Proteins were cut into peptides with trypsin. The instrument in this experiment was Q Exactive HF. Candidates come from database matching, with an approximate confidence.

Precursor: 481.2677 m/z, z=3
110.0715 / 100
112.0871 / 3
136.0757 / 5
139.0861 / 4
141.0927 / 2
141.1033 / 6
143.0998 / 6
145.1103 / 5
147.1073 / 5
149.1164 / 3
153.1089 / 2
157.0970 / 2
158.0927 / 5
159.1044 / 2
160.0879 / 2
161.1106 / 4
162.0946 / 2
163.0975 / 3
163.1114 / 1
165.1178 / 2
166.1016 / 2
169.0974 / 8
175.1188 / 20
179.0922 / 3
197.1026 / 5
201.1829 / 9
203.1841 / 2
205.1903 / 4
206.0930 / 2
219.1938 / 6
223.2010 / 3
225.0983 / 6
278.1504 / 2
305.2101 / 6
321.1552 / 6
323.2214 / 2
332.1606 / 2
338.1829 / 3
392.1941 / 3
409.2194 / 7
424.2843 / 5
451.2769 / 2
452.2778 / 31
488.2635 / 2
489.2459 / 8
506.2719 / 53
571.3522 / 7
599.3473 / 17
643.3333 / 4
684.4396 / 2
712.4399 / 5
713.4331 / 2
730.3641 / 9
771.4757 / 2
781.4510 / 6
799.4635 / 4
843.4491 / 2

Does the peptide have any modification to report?
Yes, it has an iTRAQ 8-plex tag on the N-terminus.

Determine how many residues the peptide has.
It contains 9 residues.

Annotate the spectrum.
{"175.1188": "y(1)", "338.1829": "y(2)", "409.2194": "y(3)", "506.2719": "y(4)", "643.3333": "y(5)", "730.3641": "y(6)", "843.4491": "y(7)", "452.2778": "b(1)", "599.3473": "b(2)", "712.4399": "b(3)", "799.4635": "b(4)", "158.0927": "y(1)-NH3", "321.1552": "y(2)-NH3", "392.1941": "y(3)-NH3", "488.2635": "y(4)-H2O", "489.2459": "y(4)-NH3", "781.4510": "b(4)-H2O", "424.2843": "a(1)", "571.3522": "a(2)", "684.4396": "a(3)", "771.4757": "a(4)", "141.1033": "PA-CO internal", "169.0974": "PA internal", "197.1026": "SH-CO internal", "225.0983": "SH internal", "332.1606": "PAY internal", "110.0715": "imm. H", "112.0871": "imm. R-NH3", "136.0757": "imm. Y", "305.2101": "tag ion"}

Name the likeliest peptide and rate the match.
(itraq8)-FFLSHPAYR
Estimated probability: 99%
Next best: n/a

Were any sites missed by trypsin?
Zero missed sites.

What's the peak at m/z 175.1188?
The peak at m/z 175.1188 is assigned to y(1), which represents the last residue (R), charge 1+.

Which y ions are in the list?
y1, y2, y3, y4, y5, y6 and y7.